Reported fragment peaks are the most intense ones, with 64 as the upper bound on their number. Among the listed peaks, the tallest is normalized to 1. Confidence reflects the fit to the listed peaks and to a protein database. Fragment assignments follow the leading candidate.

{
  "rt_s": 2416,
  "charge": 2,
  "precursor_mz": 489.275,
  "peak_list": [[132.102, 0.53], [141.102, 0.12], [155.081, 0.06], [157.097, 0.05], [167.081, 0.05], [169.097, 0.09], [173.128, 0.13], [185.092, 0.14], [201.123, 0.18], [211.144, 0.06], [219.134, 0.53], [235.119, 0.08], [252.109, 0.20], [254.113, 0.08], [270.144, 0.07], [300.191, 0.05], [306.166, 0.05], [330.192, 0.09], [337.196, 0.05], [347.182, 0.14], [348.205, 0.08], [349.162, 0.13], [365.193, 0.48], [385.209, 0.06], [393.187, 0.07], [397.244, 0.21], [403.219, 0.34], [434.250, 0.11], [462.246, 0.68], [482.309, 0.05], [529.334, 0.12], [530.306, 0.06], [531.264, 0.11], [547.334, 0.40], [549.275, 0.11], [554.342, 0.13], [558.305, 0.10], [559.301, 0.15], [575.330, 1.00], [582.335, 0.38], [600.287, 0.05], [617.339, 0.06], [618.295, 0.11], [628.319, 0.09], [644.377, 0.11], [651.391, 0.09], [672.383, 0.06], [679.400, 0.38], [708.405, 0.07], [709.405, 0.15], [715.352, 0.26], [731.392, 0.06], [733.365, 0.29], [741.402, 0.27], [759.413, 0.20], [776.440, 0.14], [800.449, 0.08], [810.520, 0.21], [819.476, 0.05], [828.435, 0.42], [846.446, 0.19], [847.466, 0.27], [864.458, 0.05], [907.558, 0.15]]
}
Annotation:
132.102 y1 +L
219.134 y2 +S
306.166 y3 +S
403.219 y4 +P
864.458 y8
211.144 b2 +LP
348.205 b3 +H
462.246 b4 +N
575.330 b5 +I
672.383 b6 +P
759.413 b7 +S
846.446 b8 +S
201.123 y2-H2O
385.209 y4-H2O
330.192 b3-H2O
558.305 b5-NH3
741.402 b7-H2O
828.435 b8-H2O
434.250 a4
547.334 a5
157.097 int(PS-CO)
167.081 int(PS-H2O)
185.092 int(PS)
235.119 int(PH)
252.109 int(HN)
349.162 int(PHN)
365.193 int(HNI)
559.301 int(PHNIP)
Suggested sequence: LPHNIPSSL
Confidence: 99%
Other contenders: none
Chemical formula: C44H72N12O13
Bonds covered: 8 of 8
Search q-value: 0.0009
Measured neutral mass: 976.535 Da

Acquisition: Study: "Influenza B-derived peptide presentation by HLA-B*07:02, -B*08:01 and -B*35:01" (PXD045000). Source organism: Homo sapiens. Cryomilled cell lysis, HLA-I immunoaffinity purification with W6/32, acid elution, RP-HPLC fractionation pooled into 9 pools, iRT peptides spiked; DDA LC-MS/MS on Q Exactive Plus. Measurement was carried out with no protease digestion.